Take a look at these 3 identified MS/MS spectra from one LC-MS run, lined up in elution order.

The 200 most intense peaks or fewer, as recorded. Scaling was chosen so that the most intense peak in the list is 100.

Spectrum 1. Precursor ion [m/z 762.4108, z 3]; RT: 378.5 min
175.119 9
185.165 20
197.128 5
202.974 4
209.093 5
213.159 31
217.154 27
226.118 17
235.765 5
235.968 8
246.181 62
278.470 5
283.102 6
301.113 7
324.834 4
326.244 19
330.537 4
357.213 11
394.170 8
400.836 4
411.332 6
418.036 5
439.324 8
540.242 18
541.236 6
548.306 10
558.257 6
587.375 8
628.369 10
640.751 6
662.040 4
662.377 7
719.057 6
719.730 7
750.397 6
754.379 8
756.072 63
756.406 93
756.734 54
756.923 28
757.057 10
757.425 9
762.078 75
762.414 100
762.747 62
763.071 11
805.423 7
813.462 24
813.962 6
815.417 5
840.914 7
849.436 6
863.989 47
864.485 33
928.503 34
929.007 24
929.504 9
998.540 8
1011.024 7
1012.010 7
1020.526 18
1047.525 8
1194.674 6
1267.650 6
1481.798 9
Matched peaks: 246.181: y2 | 587.375: y5 | 628.369: y11++ | 756.923: y14++ | 813.462: y15++ | 863.989: y16++ | 928.503: y17++ | 662.040: y18+++ | 719.057: y20+++ | 301.113: b3 | 558.257: b5 | 849.436: b16++ | 357.213: y3-H2O | 283.102: b3-H2O | 540.242: b5-H2O | 754.379: b7-H2O | 840.914: b16-NH3++ | 1011.024: b19-H2O++ | 756.072: precursor-H2O+++ | 762.078: precursor+++ | 185.165: internal-LV-CO | 213.159: internal-LV | 662.377: y18+++ isotope | 756.406: precursor-H2O+++ isotope | 756.734: precursor-H2O+++ 2nd isotope | 757.425: y14++ isotope | 762.414: precursor+++ isotope | 762.747: precursor+++ 2nd isotope | 813.962: y15++ isotope | 864.485: y16++ isotope | 929.007: y17++ isotope | 929.504: y17++ 2nd isotope
Peptide: EGNKETIGAEQLVRGDLVEVK selected as M+1
How sure: 0.90
Modified residues: none
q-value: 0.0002

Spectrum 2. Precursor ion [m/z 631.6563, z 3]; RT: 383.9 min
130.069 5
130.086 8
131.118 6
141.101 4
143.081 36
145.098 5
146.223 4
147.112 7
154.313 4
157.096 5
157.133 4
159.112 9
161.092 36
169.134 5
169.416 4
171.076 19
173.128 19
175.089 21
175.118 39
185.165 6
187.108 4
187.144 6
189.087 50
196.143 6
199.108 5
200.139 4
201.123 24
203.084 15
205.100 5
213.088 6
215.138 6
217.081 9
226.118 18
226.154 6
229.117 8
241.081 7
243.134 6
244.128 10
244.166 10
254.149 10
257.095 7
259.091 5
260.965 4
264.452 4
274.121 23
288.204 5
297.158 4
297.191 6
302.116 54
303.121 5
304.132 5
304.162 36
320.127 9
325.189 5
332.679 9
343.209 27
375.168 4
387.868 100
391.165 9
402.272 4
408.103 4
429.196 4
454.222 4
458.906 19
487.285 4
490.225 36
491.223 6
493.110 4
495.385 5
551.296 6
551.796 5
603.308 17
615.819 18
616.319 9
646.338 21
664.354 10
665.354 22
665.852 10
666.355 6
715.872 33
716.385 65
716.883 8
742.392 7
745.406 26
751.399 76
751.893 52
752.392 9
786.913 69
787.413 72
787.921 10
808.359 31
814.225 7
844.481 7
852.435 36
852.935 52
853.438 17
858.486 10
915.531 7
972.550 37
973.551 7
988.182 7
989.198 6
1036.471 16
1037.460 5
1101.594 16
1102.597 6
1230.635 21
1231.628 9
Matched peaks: 175.118: y1 | 304.162: y2 | 490.225: y4 | 603.308: y5 | 716.385: y6 | 844.481: y7 | 915.531: y8 | 972.550: y9 | 1101.594: y10 | 551.296: y10++ | 1230.635: y11 | 615.819: y11++ | 665.354: y12++ | 715.872: y13++ | 751.399: y14++ | 786.913: y15++ | 852.435: y16++ | 189.087: b2 | 320.127: b3 | 391.165: b4 | 742.392: y14-H2O++ | 171.076: b2-H2O | 302.116: b3-H2O | 161.092: a2 | 143.081: internal-AA | 173.128: internal-TV-CO | 175.089: internal-MA-CO | 200.139: internal-AK | 201.123: internal-TV | 203.084: internal-MA | 226.118: internal-AAT-H2O | 229.117: internal-VE | 241.081: internal-EE-H2O | 244.128: internal-AAT | 259.091: internal-EE | 274.121: internal-MAA | 304.132: internal-TMA | 375.168: internal-TMAA | 429.196: internal-IGEE | 303.121: b3-H2O isotope | 551.796: y10++ isotope | 616.319: y11++ isotope | 665.852: y12++ isotope | 666.355: y12++ 2nd isotope | 787.413: y15++ isotope | 787.921: y15++ 2nd isotope | 852.935: y16++ isotope | 853.438: y16++ 2nd isotope | 973.551: y9 isotope | 1102.597: y10 isotope | 1231.628: y11 isotope
Peptide: STMAATVEEGAKLIGEER selected as M+1
How sure: 0.99
Modified residues: none
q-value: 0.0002

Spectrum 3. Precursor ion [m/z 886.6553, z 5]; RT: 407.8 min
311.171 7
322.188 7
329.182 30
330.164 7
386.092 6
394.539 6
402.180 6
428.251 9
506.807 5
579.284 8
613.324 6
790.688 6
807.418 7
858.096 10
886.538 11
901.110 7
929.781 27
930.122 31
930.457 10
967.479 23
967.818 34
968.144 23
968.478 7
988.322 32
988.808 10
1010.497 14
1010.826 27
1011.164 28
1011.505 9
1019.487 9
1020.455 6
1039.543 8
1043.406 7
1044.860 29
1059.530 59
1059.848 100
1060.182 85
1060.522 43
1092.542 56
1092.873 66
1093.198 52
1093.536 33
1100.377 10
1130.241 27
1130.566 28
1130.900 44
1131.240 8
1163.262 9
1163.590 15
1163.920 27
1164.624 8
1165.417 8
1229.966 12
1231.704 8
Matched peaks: 322.188: y2 | 579.284: y4 | 1019.487: y8 | 807.418: y13++ | 929.781: y23+++ | 967.479: y24+++ | 1010.497: y25+++ | 1059.530: y26+++ | 1092.542: y27+++ | 1130.241: y28+++ | 1163.262: y29+++ | 329.182: b3 | 428.251: b4 | 1039.543: b12 | 311.171: b3-H2O | 330.164: internal-ELS | 930.122: y23+++ isotope | 930.457: y23+++ 2nd isotope | 967.818: y24+++ isotope | 1010.826: y25+++ isotope | 1011.164: y25+++ 2nd isotope | 1011.505: y25+++ 3rd isotope | 1092.873: y27+++ isotope | 1093.198: y27+++ 2nd isotope | 1093.536: y27+++ 3rd isotope | 1130.566: y28+++ isotope | 1130.900: y28+++ 2nd isotope | 1131.240: y28+++ 3rd isotope | 1163.590: y29+++ isotope | 1163.920: y29+++ 2nd isotope
Peptide: NTLVAAGAGGQVLVFELSEEATERELEPIRIDLPDDQEFR selected as M+2
How sure: 0.90
Modified residues: none
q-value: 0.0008

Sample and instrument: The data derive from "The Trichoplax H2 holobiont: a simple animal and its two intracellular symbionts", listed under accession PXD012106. Sample from Trichoplax sp. H2. Recorded for this sample: material: whole animals. Proteolysis was carried out with trypsin. Measured on Q Exactive (HCD).